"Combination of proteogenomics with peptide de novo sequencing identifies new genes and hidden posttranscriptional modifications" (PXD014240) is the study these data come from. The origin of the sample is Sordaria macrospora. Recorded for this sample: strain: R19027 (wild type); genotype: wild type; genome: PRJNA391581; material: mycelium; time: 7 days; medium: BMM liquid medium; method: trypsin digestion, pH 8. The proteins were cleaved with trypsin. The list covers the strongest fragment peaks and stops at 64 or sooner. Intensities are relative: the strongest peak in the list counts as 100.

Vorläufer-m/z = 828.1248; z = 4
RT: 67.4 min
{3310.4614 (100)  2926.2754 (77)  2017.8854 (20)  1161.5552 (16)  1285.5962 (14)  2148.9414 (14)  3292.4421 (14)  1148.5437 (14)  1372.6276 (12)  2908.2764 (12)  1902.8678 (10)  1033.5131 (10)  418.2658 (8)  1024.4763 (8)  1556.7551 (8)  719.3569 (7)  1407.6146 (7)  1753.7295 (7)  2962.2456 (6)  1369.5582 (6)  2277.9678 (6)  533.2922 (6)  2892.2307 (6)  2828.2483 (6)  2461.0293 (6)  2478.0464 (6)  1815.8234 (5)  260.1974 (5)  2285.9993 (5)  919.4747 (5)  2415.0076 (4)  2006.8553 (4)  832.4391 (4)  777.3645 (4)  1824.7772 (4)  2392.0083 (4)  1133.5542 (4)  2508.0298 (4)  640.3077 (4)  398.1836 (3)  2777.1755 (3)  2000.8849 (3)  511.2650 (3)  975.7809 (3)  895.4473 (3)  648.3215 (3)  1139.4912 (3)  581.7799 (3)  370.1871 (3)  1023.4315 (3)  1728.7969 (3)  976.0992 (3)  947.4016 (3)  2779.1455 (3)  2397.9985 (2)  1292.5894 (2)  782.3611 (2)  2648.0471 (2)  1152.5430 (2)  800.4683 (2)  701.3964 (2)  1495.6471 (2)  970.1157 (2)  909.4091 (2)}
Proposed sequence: C(pyrocam)LKPGGWIEHMDSSGDALSHDNSLADDSALK 70%
Explained peaks: [(260.20, "y_2"), (418.27, "y_4"), (533.29, "y_5"), (648.32, "y_6"), (719.36, "y_7"), (832.44, "y_8"), (919.47, "y_9"), (1033.51, "y_10"), (1148.54, "y_11"), (1285.60, "y_12"), (1372.63, "y_13"), (1556.76, "y_15"), (1728.80, "y_17"), (1815.82, "y_18"), (1902.87, "y_19"), (2017.89, "y_20"), (2148.94, "y_21"), (2286.00, "y_22"), (2415.01, "y_23"), (2828.25, "y_27"), (975.78, "y_28³⁺"), (782.36, "b_7"), (895.45, "b_8"), (1024.48, "b_9"), (1161.56, "b_10"), (1292.59, "b_11"), (1407.61, "b_12"), (1753.73, "b_16"), (1824.78, "b_17"), (2478.05, "b_23"), (2777.18, "b_26"), (2892.23, "b_27"), (2000.88, "y_20-NH3"), (2398.00, "y_23-NH3"), (2908.28, "y_28-NH3"), (2006.86, "b_19-H2O"), (2461.03, "b_23-NH3"), (2962.25, "b_28-NH3"), (1133.55, "a_10"), (398.18, "internal PGGW"), (511.27, "internal PGGWI"), (640.31, "internal PGGWIE")]